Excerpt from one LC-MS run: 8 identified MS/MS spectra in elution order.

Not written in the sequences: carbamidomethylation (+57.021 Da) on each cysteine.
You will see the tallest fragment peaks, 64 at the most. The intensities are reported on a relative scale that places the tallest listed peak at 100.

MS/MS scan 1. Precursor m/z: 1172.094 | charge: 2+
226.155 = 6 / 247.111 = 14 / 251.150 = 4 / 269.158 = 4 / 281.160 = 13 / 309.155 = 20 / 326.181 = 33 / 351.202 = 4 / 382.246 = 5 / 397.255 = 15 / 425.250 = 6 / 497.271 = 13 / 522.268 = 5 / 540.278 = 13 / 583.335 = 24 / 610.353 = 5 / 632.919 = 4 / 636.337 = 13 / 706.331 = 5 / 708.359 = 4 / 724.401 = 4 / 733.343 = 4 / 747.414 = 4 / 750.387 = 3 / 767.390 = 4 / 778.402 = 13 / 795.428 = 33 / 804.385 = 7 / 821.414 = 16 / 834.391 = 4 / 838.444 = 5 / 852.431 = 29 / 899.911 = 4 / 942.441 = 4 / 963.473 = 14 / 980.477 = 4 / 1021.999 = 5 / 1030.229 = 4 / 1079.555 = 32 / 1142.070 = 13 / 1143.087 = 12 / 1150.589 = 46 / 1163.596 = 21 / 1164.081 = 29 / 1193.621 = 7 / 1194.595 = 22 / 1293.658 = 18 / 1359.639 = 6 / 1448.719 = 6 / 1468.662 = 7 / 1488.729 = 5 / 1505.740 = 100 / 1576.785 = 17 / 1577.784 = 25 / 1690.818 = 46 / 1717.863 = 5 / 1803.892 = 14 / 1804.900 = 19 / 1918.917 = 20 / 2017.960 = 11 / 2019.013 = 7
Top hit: (carb)-GPKVDINAPDVDVQGPDWHLK
Assignment confidence: confident
Calculated monoisotopic mass: 2342.1655 Da
Matched intensity: 71%
Cleavages seen: 14 of 20
Precursor neutral mass: 2342.173 Da
Peak annotations: {"int PK": 226.155, "int HL": 251.150, "b3-NH3+": 309.155, "b3+": 326.181, "y3+": 397.255, "b4+": 425.250, "b5-H2O+": 522.268, "b5+": 540.278, "y4+": 583.335, "b6-NH3+": 636.337, "b7-NH3+": 750.387, "b7+": 767.390, "y6-NH3+": 778.402, "y6+": 795.428, "b8-NH3+": 821.414, "b8+": 838.444, "y7+": 852.431, "y8-NH3+": 963.473, "y8+": 980.477, "y9+": 1079.555, "precursor-NH3++": 1163.596, "y10+": 1194.595, "y11+": 1293.658, "y13-NH3+": 1488.729, "y13+": 1505.740, "y14+": 1576.785, "y14+ M+1": 1577.784, "y15+": 1690.818, "y16+": 1803.892, "y16+ M+1": 1804.900, "y17+": 1918.917, "y18+": 2017.960}

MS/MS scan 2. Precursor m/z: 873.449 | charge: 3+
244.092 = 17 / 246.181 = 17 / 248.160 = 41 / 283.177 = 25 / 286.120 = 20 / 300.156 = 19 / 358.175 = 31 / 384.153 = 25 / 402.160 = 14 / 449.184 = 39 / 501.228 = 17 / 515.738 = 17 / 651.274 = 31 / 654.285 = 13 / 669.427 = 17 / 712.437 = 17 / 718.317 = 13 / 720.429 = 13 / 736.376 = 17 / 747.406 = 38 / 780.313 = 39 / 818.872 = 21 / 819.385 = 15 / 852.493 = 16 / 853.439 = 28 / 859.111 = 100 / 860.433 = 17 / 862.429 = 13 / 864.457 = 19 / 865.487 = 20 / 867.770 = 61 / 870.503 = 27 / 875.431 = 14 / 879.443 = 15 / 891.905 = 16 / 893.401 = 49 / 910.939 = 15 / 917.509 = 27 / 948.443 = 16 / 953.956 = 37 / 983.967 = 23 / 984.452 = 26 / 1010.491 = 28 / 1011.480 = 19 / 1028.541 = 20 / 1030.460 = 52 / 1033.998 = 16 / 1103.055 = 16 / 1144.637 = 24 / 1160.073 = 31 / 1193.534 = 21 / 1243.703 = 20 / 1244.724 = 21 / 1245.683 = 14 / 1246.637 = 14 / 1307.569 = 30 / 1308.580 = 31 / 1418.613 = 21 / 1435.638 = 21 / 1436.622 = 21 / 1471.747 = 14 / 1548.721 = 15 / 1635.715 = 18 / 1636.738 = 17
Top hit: (carb)-KKDALLSALSIQNYHLECNETK
Assignment confidence: confident
Calculated monoisotopic mass: 2617.3170 Da
Matched intensity: 45%
Cleavages seen: 14 of 21
Precursor neutral mass: 2617.325 Da
Peak annotations: {"int NE": 244.092, "y2+": 248.160, "b2-NH3+": 283.177, "int DAL": 300.156, "y8++": 515.738, "y5+": 651.274, "y10++": 654.285, "b6+": 712.437, "y11++": 718.317, "y6+": 780.313, "b8-H2O+": 852.493, "precursor-NH3+++": 867.770, "b8+": 870.503, "y7+": 893.401, "y16++": 953.956, "y17++": 1010.491, "y8+": 1030.460, "y20++": 1160.073, "y9+": 1193.534, "y10+": 1307.569, "y10+ M+1": 1308.580, "y11-NH3+": 1418.613, "y11+": 1435.638, "y12+": 1548.721, "y13+": 1635.715}

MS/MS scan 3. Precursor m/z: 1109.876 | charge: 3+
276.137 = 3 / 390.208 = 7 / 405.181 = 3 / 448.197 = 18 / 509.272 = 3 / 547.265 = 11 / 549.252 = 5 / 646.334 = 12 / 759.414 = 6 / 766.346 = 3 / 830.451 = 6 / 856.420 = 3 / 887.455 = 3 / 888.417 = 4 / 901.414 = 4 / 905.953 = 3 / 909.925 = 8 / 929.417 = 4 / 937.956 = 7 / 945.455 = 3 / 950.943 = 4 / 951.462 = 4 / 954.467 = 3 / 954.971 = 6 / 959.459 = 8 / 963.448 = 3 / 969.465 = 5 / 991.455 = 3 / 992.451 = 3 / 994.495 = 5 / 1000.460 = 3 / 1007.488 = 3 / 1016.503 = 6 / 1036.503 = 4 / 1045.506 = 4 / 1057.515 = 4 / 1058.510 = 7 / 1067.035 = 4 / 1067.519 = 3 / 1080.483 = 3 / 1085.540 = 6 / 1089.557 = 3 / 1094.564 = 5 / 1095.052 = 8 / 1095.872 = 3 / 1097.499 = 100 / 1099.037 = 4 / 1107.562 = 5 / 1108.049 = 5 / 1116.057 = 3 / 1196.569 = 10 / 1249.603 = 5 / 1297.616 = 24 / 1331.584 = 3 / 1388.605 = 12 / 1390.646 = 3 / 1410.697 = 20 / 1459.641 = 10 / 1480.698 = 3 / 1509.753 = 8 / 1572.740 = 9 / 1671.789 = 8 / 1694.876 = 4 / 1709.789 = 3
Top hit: (carb)-M(ox)KETAENYLGHTAKNAVITVPAYFNDSQR
Assignment confidence: probable
Calculated monoisotopic mass: 3326.5990 Da
Matched intensity: 49%
Cleavages seen: 9 of 28
Precursor neutral mass: 3326.606 Da
Peak annotations: {"y3+": 390.208, "y9++": 549.252, "y6+": 766.346, "b16-NH3++": 901.414, "b16++": 909.925, "y7+": 929.417, "b17-NH3++": 950.943, "b17++": 959.459, "b18-NH3++": 1007.488, "b19-H2O++": 1057.515, "y9-NH3+": 1080.483, "y20++": 1095.052, "y9+": 1097.499, "b20++": 1116.057, "y10+": 1196.569, "y11+": 1297.616, "y12+": 1410.697, "y13+": 1509.753}

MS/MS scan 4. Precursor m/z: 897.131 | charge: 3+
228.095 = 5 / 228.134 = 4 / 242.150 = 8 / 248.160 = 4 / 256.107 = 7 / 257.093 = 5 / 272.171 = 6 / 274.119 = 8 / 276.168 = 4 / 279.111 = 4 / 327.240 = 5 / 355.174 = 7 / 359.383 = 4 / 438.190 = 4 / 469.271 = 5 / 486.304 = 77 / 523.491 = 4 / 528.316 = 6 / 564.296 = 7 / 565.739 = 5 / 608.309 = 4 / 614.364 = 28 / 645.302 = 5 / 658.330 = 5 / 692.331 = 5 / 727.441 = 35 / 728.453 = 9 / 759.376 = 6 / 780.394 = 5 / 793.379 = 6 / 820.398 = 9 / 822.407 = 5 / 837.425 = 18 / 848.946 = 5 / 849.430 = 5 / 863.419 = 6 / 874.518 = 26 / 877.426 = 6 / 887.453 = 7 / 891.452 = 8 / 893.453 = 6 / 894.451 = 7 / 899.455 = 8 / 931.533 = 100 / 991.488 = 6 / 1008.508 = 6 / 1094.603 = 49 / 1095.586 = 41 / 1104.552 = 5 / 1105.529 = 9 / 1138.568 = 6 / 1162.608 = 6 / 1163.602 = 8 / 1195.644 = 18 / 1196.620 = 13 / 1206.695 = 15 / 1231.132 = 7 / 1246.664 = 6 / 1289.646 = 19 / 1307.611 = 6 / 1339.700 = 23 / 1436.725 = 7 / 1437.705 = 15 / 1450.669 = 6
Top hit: WSVVEHVGPK(carb)STGSTYGFLQPLTR
Assignment confidence: confident
Calculated monoisotopic mass: 2688.3660 Da
Matched intensity: 58%
Cleavages seen: 14 of 23
Precursor neutral mass: 2688.371 Da
Peak annotations: {"int LQ": 242.150, "b2-H2O+": 256.107, "b2+": 274.119, "y2+": 276.168, "b3-H2O+": 355.174, "y4-NH3+": 469.271, "y4+": 486.304, "y5+": 614.364, "y6+": 727.441, "b7+": 837.425, "y7+": 874.518, "precursor-NH3+++": 891.452, "b8+": 894.451, "y8+": 931.533, "b9+": 991.488, "y9+": 1094.603, "b10+": 1162.608, "b10+ M+1": 1163.602, "y10+": 1195.644, "y12+": 1339.700}

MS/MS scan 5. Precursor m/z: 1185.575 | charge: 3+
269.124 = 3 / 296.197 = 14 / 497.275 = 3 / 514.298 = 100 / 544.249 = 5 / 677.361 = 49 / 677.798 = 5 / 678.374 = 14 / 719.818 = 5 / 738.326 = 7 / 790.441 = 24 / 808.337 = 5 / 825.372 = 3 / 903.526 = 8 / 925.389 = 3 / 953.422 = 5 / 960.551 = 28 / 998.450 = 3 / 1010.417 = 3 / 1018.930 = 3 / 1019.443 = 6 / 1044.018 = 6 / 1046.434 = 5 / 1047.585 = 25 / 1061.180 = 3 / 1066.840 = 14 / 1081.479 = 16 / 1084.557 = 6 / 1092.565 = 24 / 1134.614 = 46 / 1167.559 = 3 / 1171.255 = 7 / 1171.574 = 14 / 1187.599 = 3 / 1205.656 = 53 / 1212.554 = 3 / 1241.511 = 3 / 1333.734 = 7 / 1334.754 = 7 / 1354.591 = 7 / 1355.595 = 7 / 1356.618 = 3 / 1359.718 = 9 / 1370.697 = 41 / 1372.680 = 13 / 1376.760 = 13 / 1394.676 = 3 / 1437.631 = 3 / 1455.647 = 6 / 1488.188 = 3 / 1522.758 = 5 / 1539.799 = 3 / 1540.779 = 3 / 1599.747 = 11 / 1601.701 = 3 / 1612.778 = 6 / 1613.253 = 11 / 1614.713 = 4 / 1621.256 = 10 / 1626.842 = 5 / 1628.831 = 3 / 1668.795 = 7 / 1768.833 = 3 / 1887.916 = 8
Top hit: ITVPGNFQGHSGAQCITCSYK(carb)ASSGLLYPLER
Assignment confidence: probable
Calculated monoisotopic mass: 3553.7082 Da
Matched intensity: 60%
Cleavages seen: 15 of 31
Precursor neutral mass: 3553.703 Da
Peak annotations: {"int PGN": 269.124, "b3-H2O+": 296.197, "y4-NH3+": 497.275, "y4+": 514.298, "int PGNFQ": 544.249, "y5+": 677.361, "y6+": 790.441, "y7+": 903.526, "y8+": 960.551, "y9+": 1047.585, "b20-NH3++": 1081.479, "y10+": 1134.614, "y20-H2O++": 1171.574, "y11+": 1205.656, "y12-NH3+": 1359.718, "y12+": 1376.760, "b14+": 1394.676, "y13+": 1539.799, "y29++": 1621.256, "y14+": 1626.842, "b17+": 1768.833, "y16+": 1887.916}

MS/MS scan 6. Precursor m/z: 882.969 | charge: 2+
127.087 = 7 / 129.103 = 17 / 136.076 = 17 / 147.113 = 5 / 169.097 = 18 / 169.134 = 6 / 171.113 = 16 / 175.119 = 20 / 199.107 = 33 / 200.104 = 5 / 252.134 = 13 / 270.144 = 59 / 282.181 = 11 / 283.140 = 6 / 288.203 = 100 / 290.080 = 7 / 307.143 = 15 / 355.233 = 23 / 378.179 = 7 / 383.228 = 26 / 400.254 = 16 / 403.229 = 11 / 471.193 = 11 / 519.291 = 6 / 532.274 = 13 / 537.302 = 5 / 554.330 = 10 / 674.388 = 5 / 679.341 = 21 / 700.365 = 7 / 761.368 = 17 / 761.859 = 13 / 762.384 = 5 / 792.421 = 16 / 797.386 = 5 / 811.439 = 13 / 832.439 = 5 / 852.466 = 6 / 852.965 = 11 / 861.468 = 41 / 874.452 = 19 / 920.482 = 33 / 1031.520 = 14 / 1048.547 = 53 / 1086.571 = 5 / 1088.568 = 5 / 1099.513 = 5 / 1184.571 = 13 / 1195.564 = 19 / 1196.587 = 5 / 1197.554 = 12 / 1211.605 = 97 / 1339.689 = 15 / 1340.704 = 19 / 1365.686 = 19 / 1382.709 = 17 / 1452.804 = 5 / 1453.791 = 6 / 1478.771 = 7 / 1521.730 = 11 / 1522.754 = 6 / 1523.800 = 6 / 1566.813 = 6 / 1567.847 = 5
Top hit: TPALK(carb)YQQLFEDIR
Assignment confidence: confident
Calculated monoisotopic mass: 1763.9206 Da
Matched intensity: 66%
Cleavages seen: 13 of 13
Precursor neutral mass: 1763.923 Da
Peak annotations: {"imm. Y": 136.076, "int PA": 169.097, "a2+": 171.113, "y1+": 175.119, "b2+": 199.107, "b3-H2O+": 252.134, "b3+": 270.144, "int PAL": 282.181, "y2+": 288.203, "a4+": 355.233, "b4+": 383.228, "y3+": 403.229, "int ALK(carb)Y": 519.291, "y4+": 532.274, "b5-NH3+": 537.302, "b5+": 554.330, "y5+": 679.341, "b6-NH3+": 700.365, "y6+": 792.421, "y13++": 832.439, "precursor-NH3++": 874.452, "y7+": 920.482, "y8-NH3+": 1031.520, "y8+": 1048.547, "y9+": 1211.605, "y10-NH3+": 1365.686, "y10+": 1382.709, "y11-NH3+": 1478.771, "y12+": 1566.813}

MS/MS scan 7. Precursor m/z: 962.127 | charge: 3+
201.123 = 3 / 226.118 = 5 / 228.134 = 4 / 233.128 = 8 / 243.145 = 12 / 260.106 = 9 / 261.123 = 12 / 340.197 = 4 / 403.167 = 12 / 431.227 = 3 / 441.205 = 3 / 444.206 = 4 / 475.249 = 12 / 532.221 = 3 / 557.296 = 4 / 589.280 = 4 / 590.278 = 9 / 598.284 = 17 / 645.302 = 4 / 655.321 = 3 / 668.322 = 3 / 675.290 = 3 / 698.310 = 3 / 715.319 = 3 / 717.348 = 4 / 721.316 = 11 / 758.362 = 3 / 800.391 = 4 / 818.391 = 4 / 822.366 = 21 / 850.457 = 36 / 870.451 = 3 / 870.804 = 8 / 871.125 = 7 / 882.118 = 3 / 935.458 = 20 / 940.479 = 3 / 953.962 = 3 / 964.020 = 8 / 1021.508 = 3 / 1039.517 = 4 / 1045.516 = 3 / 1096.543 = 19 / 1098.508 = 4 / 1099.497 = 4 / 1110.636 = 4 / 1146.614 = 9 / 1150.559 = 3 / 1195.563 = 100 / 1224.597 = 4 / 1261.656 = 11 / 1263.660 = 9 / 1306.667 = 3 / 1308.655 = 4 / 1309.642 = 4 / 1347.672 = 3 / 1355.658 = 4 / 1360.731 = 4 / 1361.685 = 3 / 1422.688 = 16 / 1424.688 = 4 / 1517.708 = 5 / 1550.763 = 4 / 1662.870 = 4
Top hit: (carb)-AKCELSSSVQTDINLPYLTMDSSGPK
Assignment confidence: probable
Calculated monoisotopic mass: 2883.3630 Da
Matched intensity: 55%
Cleavages seen: 12 of 25
Precursor neutral mass: 2883.359 Da
Peak annotations: {"int LS": 201.123, "b2-NH3+": 226.118, "int VQ": 228.134, "int PY-CO": 233.128, "b2+": 243.145, "int PY": 261.123, "y8-NH3++": 403.167, "int VQTD": 444.206, "y5+": 475.249, "b4+": 532.221, "y11-H2O++": 589.280, "y6+": 590.278, "y11++": 598.284, "b5+": 645.302, "b6-NH3+": 715.319, "y7+": 721.316, "y8+": 822.366, "y9+": 935.458, "y10+": 1098.508, "y11+": 1195.563, "y12+": 1308.655, "y13+": 1422.688}

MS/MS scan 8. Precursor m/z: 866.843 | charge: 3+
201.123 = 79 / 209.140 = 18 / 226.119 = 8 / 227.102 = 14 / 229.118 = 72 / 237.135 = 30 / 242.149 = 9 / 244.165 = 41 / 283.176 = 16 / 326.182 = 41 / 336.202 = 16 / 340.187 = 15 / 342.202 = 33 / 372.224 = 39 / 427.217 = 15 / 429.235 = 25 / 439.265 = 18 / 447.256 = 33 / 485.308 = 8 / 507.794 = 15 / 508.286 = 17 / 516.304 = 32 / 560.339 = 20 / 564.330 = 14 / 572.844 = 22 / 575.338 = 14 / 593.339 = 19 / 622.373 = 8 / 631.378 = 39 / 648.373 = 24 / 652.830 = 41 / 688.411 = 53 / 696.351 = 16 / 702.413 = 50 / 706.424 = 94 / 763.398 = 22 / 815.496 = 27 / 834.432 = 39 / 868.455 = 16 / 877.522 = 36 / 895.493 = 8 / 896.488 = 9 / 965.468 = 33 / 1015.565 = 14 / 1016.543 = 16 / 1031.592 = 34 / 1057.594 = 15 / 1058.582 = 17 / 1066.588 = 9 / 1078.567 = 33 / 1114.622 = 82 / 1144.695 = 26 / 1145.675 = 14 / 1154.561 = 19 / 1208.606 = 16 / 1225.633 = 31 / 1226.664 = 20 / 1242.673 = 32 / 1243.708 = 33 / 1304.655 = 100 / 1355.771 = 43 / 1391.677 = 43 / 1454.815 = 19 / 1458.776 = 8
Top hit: HVVLGSLPGK(carb)IVLQGNQLAALTQAK
Assignment confidence: confident
Calculated monoisotopic mass: 2597.5017 Da
Matched intensity: 51%
Cleavages seen: 15 of 24
Precursor neutral mass: 2597.507 Da
Peak annotations: {"y2-NH3+": 201.123, "a2+": 209.140, "b2+": 237.135, "int LQ": 242.149, "int PGK(carb)": 326.182, "b3+": 336.202, "int LPGK(carb)": 439.265, "y4+": 447.256, "b10-NH3++": 507.794, "b10++": 516.304, "y5+": 560.339, "b11-NH3++": 564.330, "b11++": 572.844, "b6-H2O+": 575.338, "b6+": 593.339, "b12++": 622.373, "y6+": 631.378, "b7-H2O+": 688.411, "y7+": 702.413, "b7+": 706.424, "y8+": 815.496, "b10+": 1031.592, "y10+": 1057.594, "y11+": 1114.622, "b11+": 1144.695, "y12-NH3+": 1225.633, "y12+": 1242.673, "y13+": 1355.771, "y14+": 1454.815}

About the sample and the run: Organism: Homo sapiens. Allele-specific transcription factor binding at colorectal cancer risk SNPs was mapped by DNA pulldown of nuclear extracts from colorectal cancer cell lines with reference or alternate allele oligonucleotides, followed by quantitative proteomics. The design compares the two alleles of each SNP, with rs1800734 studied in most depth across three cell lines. Recorded for this sample: strain: LoVo. Proteins were digested with trypsin. Peptide fragmentation: HCD.